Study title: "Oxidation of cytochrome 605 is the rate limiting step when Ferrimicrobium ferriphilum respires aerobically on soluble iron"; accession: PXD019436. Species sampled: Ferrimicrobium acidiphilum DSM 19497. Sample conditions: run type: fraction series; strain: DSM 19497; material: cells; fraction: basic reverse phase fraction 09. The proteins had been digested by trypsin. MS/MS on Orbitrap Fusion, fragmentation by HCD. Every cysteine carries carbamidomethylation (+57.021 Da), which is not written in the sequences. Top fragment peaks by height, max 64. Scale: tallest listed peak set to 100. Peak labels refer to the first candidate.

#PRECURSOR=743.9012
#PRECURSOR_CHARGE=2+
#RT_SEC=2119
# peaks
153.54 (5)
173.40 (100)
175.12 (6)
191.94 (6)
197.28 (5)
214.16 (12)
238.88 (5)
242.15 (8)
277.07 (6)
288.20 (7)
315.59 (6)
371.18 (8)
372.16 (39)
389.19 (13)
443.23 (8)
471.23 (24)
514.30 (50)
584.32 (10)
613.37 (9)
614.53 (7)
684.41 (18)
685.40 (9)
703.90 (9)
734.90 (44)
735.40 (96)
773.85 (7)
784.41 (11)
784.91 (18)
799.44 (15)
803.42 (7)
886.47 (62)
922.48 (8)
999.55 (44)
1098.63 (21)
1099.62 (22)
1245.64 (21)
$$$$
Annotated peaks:
175.12 y1
214.16 a2
242.15 b2
288.20 y2
371.18 b3-H2O
372.16 b3-NH3
389.19 b3
471.23 b4-NH3
514.30 y4
584.32 b5-NH3
613.37 y5
684.41 y6
734.90 p-H2O(2+)
735.40 p-NH3(2+)
799.44 y7
886.47 y8
999.55 y9
1098.63 y10
1099.62 y10+i
1245.64 y11
Peptide: QLM(+15.99)VLSDAVPELR, probability 99%
Formula: C64H111N17O21S | Calculated mass: 1485.7861 Da | Precursor error: +1.2 ppm | Explained intensity: 71% | Backbone bonds with an ion: 10 of 12 | Protein: Uncharacterized protein (FEAC_17130, A0A0D8FTN6) | Location: 157-169 | Measured neutral mass: 1485.788 Da | Stretches of unproven order: Q1-L2, P10-E11